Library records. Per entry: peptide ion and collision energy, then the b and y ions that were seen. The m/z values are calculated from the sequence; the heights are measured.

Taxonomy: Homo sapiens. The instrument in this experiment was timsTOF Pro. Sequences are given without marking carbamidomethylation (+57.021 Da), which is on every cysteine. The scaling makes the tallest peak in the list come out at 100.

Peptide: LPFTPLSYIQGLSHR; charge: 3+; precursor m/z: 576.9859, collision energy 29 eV
312.18 57 y2
399.21 48 y3
459.26 37 b4
512.29 43 y4
530.78 52 y9(2+)
556.31 53 b5
569.32 62 y5
635.85 100 y11(2+)
669.40 29 b6
686.37 34 y12(2+)
697.37 61 y6
756.43 48 b7
810.46 59 y7
919.49 44 b8
1032.58 28 b9
1060.55 28 y9
1173.64 12 y10
1270.69 52 y11

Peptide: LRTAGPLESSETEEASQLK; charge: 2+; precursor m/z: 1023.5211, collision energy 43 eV
388.26 71 y3
475.29 100 y4
546.32 63 y5
675.37 63 y6
804.41 47 y7
905.46 41 y8
1208.56 60 y11
1337.61 52 y12
1547.74 48 y14

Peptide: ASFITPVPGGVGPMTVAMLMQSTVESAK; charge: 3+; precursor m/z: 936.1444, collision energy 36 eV
305.18 85 y3
419.23 50 b4
434.22 83 y4
520.28 100 b5
533.29 60 y5
617.33 49 b6
634.34 45 y6
648.32 89 y12(2+)
716.40 79 b7
721.37 51 y7
813.45 33 b8
849.43 93 y8
980.47 40 y9
1046.02 42 y21(2+)
1093.56 54 y10
1144.08 60 y23(2+)
1295.63 17 y12
1311.68 27 b14

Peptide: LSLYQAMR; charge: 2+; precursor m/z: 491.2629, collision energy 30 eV
377.20 39 y3
505.26 96 y4
668.32 59 y5
781.40 68 y6
868.43 100 y7

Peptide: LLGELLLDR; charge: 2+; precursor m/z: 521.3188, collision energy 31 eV
284.20 69 b3
403.23 100 y3
413.24 14 b4
516.31 63 y4
629.40 50 y5
758.44 47 y6
815.46 54 y7
928.55 62 y8

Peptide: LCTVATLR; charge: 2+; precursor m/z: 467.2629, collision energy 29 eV
274.12 5 b2
288.20 3 y2
375.17 3 b3
389.25 16 y3
460.29 69 y4
474.24 1 b4
545.28 1 b5
559.36 45 y5
646.32 1 b6
660.40 100 y6
759.41 1 b7
820.43 67 y7

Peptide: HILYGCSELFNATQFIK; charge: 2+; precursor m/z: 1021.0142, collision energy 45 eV
364.23 100 b3
407.27 61 y3
527.30 78 b4
535.32 47 y4
707.41 47 y6
744.35 52 b6
821.45 79 y7
968.52 50 y8
1677.79 33 y14

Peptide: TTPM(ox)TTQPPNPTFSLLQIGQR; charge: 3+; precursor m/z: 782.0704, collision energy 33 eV
300.16 3 b3
360.20 38 y3
447.19 19 b4
473.28 28 y4
601.34 36 y5
630.36 38 y11(2+)
649.29 34 b6
687.38 24 y12(2+)
714.43 31 y6
777.34 46 b7
784.43 100 y14(2+)
827.51 19 y7
848.46 39 y15(2+)
874.40 12 b8
898.99 33 y16(2+)
914.54 24 y8
949.51 13 y17(2+)
971.45 26 b9
1061.61 35 y9
1071.55 43 y19(2+)
1085.49 13 b10
1162.66 21 y10
1259.71 31 y11

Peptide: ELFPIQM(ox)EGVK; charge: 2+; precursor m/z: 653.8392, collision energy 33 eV
303.20 96 y3
432.25 80 y4
579.28 88 y5
707.34 100 y6
820.42 86 y7
917.48 59 y8
1064.54 45 y9